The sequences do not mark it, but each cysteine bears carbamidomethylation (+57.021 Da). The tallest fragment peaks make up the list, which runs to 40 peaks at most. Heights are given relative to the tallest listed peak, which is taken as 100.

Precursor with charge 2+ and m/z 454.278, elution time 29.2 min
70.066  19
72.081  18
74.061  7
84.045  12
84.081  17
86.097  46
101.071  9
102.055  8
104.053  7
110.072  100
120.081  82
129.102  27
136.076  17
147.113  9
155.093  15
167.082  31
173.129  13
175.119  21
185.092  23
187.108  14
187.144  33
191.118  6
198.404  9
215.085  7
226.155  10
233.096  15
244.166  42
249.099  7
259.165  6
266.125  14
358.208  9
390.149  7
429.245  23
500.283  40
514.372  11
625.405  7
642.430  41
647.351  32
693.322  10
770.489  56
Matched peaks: 175.12 is y1 +R | 514.37 is y4 +LLL | 642.43 is y5 +Q | 770.49 is y6 +Q | 266.13 is b2 +HQ | 625.41 is y5-NH3 | 249.10 is b2-NH3 | 84.05 is Q-NH3 immonium | 86.10 is L/I immonium | 101.07 is Q immonium | 110.07 is H immonium
Interpretation: HQQLLLR
Confidence: 99%
Monoisotopic mass: 906.5399 Da; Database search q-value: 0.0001; Precursor neutral mass: 906.541 Da; Stretches of unproven order: none

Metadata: The sample derives from Schistosoma mansoni. Sample details: material: esophageal fragment; time: adult, 45 days after mouse infection. The digestion used trypsin.